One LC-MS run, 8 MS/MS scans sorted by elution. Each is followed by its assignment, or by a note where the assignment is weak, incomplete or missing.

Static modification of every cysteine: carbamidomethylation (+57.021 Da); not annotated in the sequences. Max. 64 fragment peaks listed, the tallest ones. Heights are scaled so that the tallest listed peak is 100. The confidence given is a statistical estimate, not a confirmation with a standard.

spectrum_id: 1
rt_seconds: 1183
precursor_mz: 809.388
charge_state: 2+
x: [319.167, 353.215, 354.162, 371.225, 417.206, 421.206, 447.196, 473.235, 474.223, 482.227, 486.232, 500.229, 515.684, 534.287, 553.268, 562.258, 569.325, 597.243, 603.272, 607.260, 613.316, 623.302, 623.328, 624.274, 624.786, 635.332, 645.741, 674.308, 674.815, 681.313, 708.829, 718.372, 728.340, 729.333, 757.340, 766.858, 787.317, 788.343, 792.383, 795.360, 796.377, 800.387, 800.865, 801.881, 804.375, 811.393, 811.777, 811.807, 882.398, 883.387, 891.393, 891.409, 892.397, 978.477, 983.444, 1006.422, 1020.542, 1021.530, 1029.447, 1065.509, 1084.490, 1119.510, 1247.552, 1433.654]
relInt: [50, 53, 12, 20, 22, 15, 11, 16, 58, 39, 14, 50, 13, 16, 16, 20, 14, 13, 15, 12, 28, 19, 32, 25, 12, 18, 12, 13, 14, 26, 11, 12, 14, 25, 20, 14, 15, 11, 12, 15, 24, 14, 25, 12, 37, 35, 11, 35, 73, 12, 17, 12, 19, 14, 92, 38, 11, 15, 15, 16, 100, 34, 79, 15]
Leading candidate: AISVYTTSNQAYGSR - high
Theoretical neutral mass: 1616.7794 Da | Neutral mass: 1616.761 Da
Annotation: 319.167 y3; 353.215 b4-H2O; 371.225 b4; 482.227 y4; 534.287 b5; 553.268 y5; 624.274 y11^2+; 635.332 b6; 718.372 b7-H2O; 795.360 y7; 800.387 prec-H2O^2+; 882.398 y8; 983.444 y9; 1065.509 b10; 1084.490 y10; 1119.510 b11-NH3; 1247.552 y11; 1433.654 y13

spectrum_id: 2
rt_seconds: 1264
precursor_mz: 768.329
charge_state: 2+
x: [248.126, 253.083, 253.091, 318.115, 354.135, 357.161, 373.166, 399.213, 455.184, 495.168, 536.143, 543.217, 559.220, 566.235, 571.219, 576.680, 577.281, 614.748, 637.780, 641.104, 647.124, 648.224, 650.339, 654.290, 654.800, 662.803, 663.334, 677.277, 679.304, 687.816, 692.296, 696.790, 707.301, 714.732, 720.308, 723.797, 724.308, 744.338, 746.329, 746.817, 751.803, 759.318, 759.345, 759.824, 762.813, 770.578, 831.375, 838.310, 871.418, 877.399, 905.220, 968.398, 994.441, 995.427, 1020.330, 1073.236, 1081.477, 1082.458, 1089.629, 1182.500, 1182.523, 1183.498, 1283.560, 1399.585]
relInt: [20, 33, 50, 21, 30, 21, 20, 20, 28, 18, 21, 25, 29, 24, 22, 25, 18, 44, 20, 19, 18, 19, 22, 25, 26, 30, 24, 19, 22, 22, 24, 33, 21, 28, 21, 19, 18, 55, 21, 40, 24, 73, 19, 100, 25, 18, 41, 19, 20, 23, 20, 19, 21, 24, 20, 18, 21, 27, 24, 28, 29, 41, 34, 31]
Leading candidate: HDTTSYSFYMQR - high
Theoretical neutral mass: 1534.6511 Da | Neutral mass: 1534.643 Da
Annotation: 253.091 b2; 354.135 b3; 455.184 b4; 744.338 y5; 759.318 prec-H2O^2+; 759.824 prec-NH3^2+; 831.375 y6; 994.441 y7; 1081.477 y8; 1182.523 y9; 1283.560 y10

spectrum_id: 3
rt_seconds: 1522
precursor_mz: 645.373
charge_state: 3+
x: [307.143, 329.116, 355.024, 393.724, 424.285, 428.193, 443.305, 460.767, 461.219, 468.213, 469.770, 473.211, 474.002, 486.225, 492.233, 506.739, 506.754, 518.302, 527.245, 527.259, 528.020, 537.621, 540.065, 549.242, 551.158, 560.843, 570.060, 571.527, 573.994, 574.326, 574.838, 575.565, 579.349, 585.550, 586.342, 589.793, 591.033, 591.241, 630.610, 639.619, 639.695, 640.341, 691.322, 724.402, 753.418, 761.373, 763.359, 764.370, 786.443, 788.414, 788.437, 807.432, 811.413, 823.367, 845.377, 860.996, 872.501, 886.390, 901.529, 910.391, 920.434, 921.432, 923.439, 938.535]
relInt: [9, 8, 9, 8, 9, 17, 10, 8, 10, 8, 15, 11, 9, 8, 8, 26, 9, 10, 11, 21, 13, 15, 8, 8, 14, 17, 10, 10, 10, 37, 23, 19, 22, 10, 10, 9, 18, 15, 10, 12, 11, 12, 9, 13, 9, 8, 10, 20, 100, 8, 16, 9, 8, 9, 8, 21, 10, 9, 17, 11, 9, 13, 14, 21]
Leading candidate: TLKVHSSGKPIPACVVLK - fairly high
Theoretical neutral mass: 1933.1183 Da | Neutral mass: 1933.097 Da
Annotation: 393.724 y7^2+; 424.285 b4-H2O; 428.193 internal PACV; 460.767 b9-H2O^2+; 469.770 b9^2+; 518.302 b10^2+; 527.259 internal PACVV; 573.994 y16^3+; 574.838 b11^2+; 579.349 b5; 639.695 prec-NH3^3+; 640.341 internal PACVVL; 753.418 b7; 786.443 y7; 788.437 b15^2+; 938.535 b9

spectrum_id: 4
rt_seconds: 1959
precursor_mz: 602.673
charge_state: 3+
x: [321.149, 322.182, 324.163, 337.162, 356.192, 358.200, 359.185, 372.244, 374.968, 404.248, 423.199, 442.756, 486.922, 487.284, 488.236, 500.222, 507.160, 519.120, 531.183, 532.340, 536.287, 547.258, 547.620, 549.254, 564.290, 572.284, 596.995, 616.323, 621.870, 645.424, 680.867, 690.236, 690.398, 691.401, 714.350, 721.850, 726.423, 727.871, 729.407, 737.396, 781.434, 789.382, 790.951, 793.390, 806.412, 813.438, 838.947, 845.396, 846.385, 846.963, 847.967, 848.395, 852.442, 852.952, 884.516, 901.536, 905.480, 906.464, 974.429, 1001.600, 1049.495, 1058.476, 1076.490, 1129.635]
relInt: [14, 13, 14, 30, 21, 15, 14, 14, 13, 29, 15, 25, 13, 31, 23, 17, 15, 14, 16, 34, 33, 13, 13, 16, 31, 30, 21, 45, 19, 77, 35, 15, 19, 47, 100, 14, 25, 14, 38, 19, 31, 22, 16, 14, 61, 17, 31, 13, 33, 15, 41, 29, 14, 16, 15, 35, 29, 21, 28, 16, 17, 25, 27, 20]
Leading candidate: LNQAHLEVQQLKASVK - low / LNQAHIEVQQLKASVK - low
The sequence fits with Ile and with Leu.
Neutral mass: 1804.997 Da
Annotation under the best match: 337.162 internal QAH; 356.192 b3; 404.248 y4; 442.756 y8-NH3^2+; 532.340 y5; 536.287 a5; 547.258 b5-NH3; 564.290 b5; 572.284 b10-H2O^2+; 596.995 prec-NH3^3+; 621.870 y11^2+; 645.424 y6; 690.398 y12^2+; 737.396 b13^2+; 781.434 y14-NH3^2+; 789.382 b7-NH3; 806.412 b7; 846.963 y15^2+; 884.516 y8-NH3; 901.536 y8; 905.480 b8; 1129.635 y10

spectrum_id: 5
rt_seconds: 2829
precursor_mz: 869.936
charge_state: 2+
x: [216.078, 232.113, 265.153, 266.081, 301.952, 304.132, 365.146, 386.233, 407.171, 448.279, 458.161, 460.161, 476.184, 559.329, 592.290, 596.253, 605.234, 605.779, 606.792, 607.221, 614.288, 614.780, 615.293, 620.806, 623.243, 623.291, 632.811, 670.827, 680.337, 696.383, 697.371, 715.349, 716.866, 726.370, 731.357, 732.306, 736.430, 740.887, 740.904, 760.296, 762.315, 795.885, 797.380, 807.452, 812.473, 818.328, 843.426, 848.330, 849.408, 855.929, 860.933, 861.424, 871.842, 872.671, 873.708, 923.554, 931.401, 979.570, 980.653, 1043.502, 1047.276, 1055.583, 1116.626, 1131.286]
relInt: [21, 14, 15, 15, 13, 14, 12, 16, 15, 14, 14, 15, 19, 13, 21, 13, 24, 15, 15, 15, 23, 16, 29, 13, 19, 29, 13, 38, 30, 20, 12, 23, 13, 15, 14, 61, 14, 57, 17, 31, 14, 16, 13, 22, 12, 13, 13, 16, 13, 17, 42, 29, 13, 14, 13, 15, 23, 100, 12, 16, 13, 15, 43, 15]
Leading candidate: CVFSEHGLLTTIAYK - fairly high
Theoretical neutral mass: 1737.8760 Da | Neutral mass: 1737.857 Da
Annotation: 232.113 a2; 407.171 b3; 476.184 b4-H2O; 605.234 b5-H2O; 614.288 b11-H2O^2+; 623.243 b5; 623.291 b11^2+; 670.827 b12-H2O^2+; 696.383 y6; 715.349 b13^2+; 732.306 a6; 760.296 b6; 860.933 prec-H2O^2+; 861.424 prec-NH3^2+; 979.570 y9; 1116.626 y10

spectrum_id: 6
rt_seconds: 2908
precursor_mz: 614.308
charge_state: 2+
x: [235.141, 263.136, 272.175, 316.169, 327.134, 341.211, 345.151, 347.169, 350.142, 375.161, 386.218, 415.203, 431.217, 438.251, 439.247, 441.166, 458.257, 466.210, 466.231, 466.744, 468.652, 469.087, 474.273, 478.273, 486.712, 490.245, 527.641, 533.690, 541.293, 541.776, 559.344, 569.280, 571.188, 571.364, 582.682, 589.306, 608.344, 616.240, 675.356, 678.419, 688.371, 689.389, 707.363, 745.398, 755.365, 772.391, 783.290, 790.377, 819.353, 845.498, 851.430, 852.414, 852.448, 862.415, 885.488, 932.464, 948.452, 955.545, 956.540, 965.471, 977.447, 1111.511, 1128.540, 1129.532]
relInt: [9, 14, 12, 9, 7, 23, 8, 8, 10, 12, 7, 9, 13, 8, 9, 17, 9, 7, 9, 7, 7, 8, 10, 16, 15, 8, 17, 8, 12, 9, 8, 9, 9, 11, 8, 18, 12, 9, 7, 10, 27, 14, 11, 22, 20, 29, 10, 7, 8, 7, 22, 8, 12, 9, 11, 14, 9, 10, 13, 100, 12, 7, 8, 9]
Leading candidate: VYNYVDWIR - high
Theoretical neutral mass: 1226.6084 Da | Neutral mass: 1226.601 Da
Annotation: 235.141 a2; 263.136 b2; 474.273 y3; 589.306 y4; 688.371 y5; 851.430 y6; 948.452 y7-NH3; 965.471 y7; 1111.511 y8-NH3; 1128.540 y8

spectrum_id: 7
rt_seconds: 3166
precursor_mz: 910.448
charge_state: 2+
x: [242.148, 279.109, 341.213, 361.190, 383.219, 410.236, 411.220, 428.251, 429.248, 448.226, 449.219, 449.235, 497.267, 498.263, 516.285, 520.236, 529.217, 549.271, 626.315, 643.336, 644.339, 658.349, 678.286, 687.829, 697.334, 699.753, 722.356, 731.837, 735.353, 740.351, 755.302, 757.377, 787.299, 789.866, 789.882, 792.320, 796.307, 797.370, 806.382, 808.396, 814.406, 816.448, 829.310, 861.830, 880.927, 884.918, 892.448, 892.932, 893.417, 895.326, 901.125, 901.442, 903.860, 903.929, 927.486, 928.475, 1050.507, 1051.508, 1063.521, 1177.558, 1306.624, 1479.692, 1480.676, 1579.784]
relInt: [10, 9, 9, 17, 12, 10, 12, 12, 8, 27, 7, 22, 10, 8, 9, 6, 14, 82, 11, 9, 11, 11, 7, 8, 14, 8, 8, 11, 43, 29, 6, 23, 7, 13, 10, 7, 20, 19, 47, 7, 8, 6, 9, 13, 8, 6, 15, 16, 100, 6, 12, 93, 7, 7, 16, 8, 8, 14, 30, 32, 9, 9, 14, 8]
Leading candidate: QIVSSQNGLSAWTSWR - high
Theoretical neutral mass: 1818.9013 Da | Neutral mass: 1818.881 Da
Annotation: 242.148 b2; 341.213 b3; 361.190 y2; 410.236 b4-H2O; 411.220 b4-NH3; 428.251 b4; 448.226 y3; 497.267 b5-H2O; 498.263 b5-NH3; 549.271 y4; 626.315 b6-NH3; 643.336 b6; 687.829 y12-H2O^2+; 731.837 y13-NH3^2+; 735.353 y5; 740.351 y13^2+; 757.377 b7; 789.882 y14^2+; 797.370 b8-NH3; 806.382 y6; 814.406 b8; 893.417 y7; 901.442 prec-H2O^2+; 927.486 b9; 1063.521 y9; 1177.558 y10; 1479.692 y13

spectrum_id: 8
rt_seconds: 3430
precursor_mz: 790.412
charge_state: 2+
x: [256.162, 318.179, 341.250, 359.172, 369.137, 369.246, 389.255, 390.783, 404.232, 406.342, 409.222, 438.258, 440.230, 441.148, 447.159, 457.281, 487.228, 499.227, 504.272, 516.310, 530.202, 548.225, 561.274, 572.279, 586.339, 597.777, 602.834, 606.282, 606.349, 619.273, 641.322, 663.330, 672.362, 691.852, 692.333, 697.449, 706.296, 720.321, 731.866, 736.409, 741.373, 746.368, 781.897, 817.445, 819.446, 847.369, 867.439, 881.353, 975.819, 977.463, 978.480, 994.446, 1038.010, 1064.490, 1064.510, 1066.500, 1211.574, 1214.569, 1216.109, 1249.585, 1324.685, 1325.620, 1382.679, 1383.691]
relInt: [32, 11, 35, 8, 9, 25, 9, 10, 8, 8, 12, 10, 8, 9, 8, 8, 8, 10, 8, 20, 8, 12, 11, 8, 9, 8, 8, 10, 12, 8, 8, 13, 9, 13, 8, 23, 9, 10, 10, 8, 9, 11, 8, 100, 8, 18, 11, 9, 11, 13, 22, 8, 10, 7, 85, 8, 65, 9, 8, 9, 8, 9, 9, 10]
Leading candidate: VVGLFSCPNFQIAK - fairly high
Theoretical neutral mass: 1578.8228 Da | Neutral mass: 1578.809 Da
Annotation: 256.162 b3; 318.179 internal GLF; 341.250 a4; 369.246 b4; 409.222 y7^2+; 516.310 b5; 597.777 y10-NH3^2+; 606.282 y10^2+; 606.349 y5; 731.866 y13-H2O^2+; 781.897 prec-NH3^2+; 817.445 y7; 977.463 y8; 1064.510 y9; 1211.574 y10; 1249.585 b11

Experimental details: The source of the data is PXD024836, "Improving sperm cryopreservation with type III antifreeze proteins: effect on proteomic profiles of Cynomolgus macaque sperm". Sample conditions: organism: Macaca fascicularis; material: sperm. enzyme=trypsin. Spectra were acquired on timsTOF Pro.